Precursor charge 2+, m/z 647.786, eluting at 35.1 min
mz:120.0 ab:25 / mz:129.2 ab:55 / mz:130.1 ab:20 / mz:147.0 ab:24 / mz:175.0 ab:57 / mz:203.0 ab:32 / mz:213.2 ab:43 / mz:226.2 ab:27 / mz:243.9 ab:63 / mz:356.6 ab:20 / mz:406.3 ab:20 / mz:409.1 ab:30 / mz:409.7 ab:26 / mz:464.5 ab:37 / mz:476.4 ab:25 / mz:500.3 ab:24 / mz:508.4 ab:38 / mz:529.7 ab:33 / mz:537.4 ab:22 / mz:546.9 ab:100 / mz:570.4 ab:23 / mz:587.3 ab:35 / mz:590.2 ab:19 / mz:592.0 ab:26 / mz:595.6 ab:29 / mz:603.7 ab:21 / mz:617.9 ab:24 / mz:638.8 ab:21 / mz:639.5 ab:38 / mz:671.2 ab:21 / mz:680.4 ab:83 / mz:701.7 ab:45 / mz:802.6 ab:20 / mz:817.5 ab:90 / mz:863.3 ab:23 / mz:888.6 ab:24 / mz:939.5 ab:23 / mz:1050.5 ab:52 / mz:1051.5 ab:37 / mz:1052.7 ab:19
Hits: {"AMFQHGDFADR": 0.99}
Mods: none
Explained intensity: 34%
Bond coverage: 4 of 10
Residues the ladder does not order: A1-M2, F3-Q4, G6-D7, F8-R11
Assigned peaks: y4 (508.4) | y6 (680.4) | y7 (817.5) | y7²⁺ (409.1) | y9²⁺ (546.9) | b2 (203.0) | y1 or a2 (175.0) | precursor-H2O²⁺ (638.8) | imm(F) (120.0)

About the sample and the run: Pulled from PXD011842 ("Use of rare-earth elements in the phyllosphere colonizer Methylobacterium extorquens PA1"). Organism of origin: Methylorubrum extorquens PA1. The sample: strain: PA1; material: bacterial cells. Protease: trypsin. For these measurements the instrument was Orbitrap Fusion and fragmentation was done by HCD. Fragment m/z values are accurate only to about 0.5.